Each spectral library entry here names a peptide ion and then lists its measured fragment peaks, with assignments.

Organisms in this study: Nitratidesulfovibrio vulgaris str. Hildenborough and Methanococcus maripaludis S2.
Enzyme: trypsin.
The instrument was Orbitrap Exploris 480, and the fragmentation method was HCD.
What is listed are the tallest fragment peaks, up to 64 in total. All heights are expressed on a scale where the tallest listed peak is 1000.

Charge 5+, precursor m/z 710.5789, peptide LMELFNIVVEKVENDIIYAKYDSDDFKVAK
104.054 (129) (M immonium)
110.072 (134)
120.081 (710) (F immonium)
129.103 (615) (y1-H2O)
136.076 (416) (Y immonium)
169.134 (785)
185.166 (191) (IV-CO internal)
199.182 (183)
200.141 (212) (y2-H2O)
213.161 (133) (IV internal)
215.140 (374) (EL-CO internal)
217.138 (1000) (a2)
218.147 (133) (y2)
229.119 (135) (VE internal)
243.136 (133) (EL internal)
245.133 (485) (b2)
251.104 (193)
261.092 (178) (ME internal)
262.121 (290) (FN internal)
346.179 (178) (a3)
374.175 (343) (b3)
599.321 (136)
644.144 (317)
644.345 (140)
658.334 (161) (y11++)
658.844 (140)
659.361 (183)
693.852 (198) (y12++)
697.862 (825)
701.369 (148)
716.409 (145)
748.383 (151) (b6)
775.385 (397) (y13++)
782.915 (151)
787.738 (177) (y20+++)
805.179 (152)
818.430 (190)
830.755 (170) (y21+++)
831.929 (402) (y14++)
833.441 (214)
844.429 (182) (b7-NH3)
863.783 (340) (y22+++)
874.491 (131)
875.793 (132)
876.125 (372)
883.965 (377)
888.474 (145) (y15++)
891.469 (134) (y8-H2O)
896.801 (666) (y23+++)
909.483 (268) (y8)
913.474 (160)
934.499 (267) (y24+++)
958.995 (177)
972.514 (314) (y25+++)
973.201 (236)
1021.549 (340) (y26+++)
1022.186 (418)
1025.512 (130)
1059.561 (173)
1067.530 (190) (y18++)
1117.050 (218) (y19++)
1187.568 (292) (y10)
1246.130 (162)
1394.714 (286)
Probability correct: 99%

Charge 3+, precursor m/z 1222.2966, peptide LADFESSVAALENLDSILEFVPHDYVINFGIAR
120.081 (67) (F immonium)
175.120 (67) (y1)
185.129 (59) (b2)
235.108 (63) (DF-CO internal)
263.104 (54) (DF internal)
277.118 (96) (FE internal)
300.157 (207) (b3)
392.145 (93) (DFE internal)
416.264 (52) (y4)
419.230 (115) (a4)
447.224 (52) (b4)
463.184 (92) (ADFE internal)
576.265 (128) (b5)
663.303 (68) (b6)
677.376 (99) (y6)
701.373 (159) (y12++)
714.312 (65)
718.316 (54)
732.315 (72) (b7-H2O)
736.317 (57)
750.337 (68) (b7)
785.397 (55)
790.470 (70) (y7)
791.444 (54)
831.390 (123) (b8-H2O)
849.404 (81) (b8)
889.509 (60)
902.431 (68) (b9-H2O)
920.446 (89) (b9)
945.504 (53) (y16++)
945.999 (91) (y16++ isotope)
991.482 (62) (b10)
1045.560 (91) (y18++)
1052.595 (124) (y9)
1053.585 (59)
1103.566 (73)
1167.612 (77) (y10)
1168.638 (61)
1190.593 (70)
1191.078 (76)
1213.628 (67)
1214.099 (63)
1216.625 (76) (y21++)
1217.159 (125)
1217.630 (112)
1272.652 (53) (y22-NH3++)
1281.191 (119)
1281.656 (281)
1337.709 (114) (y23++)
1338.209 (314) (y23++ isotope)
1373.227 (148) (y24++)
1373.726 (387) (y24++ isotope)
1400.749 (58)
1401.734 (1000) (y12)
1408.748 (250) (y25++)
1409.243 (542) (y25++ isotope)
1458.776 (131)
1500.806 (123) (y13)
1501.873 (150)
1502.296 (111)
1545.808 (171)
1647.865 (67) (y14)
1648.848 (74)
1889.989 (73) (y16)
Probability correct: 99%

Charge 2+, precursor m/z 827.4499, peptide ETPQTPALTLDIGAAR
110.072 (115)
115.087 (42)
120.081 (93)
121.965 (29)
129.103 (152)
130.087 (35)
136.076 (61)
147.114 (64)
175.120 (64) (y1)
198.124 (32) (PQ-CO internal)
213.087 (27) (b2-H2O)
215.139 (34) (LT internal)
223.156 (39)
226.120 (258) (PQ internal)
251.151 (33)
257.139 (31)
260.199 (39)
283.141 (36)
285.135 (62)
299.172 (37)
309.157 (61) (TPQ-H2O internal)
310.139 (42) (b3-H2O)
327.168 (350) (TPQ internal)
374.216 (37) (y4)
487.302 (94) (y5)
514.205 (35)
521.236 (27)
539.249 (62) (b5-H2O)
549.323 (68) (y11++)
557.255 (38) (b5)
590.843 (78) (y12-H2O++)
599.848 (46) (y12++)
602.329 (45) (y6)
655.363 (149) (y13-NH3++)
694.881 (33)
703.398 (112) (y14-H2O++)
712.402 (222) (y14++)
715.414 (48) (y7)
723.339 (28)
755.469 (60)
809.428 (27)
816.462 (150) (y8)
817.434 (78)
818.433 (96)
818.920 (56)
898.409 (41)
902.540 (47)
903.559 (27)
929.548 (86) (y9)
930.521 (45)
1000.583 (54) (y10)
1014.563 (41)
1015.969 (39)
1097.636 (1000) (y11)
1140.643 (67)
1198.686 (247) (y12)
1212.667 (28)
1254.699 (31)
1294.609 (28)
1309.716 (47) (y13-NH3)
1326.749 (31) (y13)
1369.720 (60)
1403.666 (32)
1423.786 (34) (y14)
Probability correct: 99%